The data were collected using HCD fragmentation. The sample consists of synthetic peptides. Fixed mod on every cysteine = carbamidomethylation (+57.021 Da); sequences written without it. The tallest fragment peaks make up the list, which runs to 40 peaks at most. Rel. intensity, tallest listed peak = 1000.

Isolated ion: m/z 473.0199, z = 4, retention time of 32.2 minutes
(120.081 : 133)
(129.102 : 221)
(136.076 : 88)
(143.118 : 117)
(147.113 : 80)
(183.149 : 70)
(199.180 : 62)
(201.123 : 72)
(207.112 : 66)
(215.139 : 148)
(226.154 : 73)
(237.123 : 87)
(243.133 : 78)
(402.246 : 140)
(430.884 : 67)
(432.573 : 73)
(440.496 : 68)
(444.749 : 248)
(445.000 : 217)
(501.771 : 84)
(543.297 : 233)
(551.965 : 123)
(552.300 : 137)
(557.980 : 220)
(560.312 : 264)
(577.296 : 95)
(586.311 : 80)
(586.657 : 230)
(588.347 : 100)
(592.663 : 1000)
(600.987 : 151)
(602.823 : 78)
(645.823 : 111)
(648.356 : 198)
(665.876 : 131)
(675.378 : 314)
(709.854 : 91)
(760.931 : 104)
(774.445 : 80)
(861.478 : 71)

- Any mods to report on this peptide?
  No modifications to list.

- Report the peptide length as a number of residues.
  18 residues.

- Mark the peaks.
  402.246 y3 +NLR | 588.347 y5 +SV | 675.378 y6 +S | 774.445 y7 +V | 861.478 y8 +S | 648.356 y12^2 | 432.573 y12^3 | 760.931 y14^2 +PK | 560.312 y16^3 +SA | 592.663 y17^3 +P | 444.749 y17^4 | 183.149 a2 | 201.123 int. IS | 226.154 int. PK | 445.000 y17^4 iso1

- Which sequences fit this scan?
  LPSAPKPISHSVSSVNLR (99%)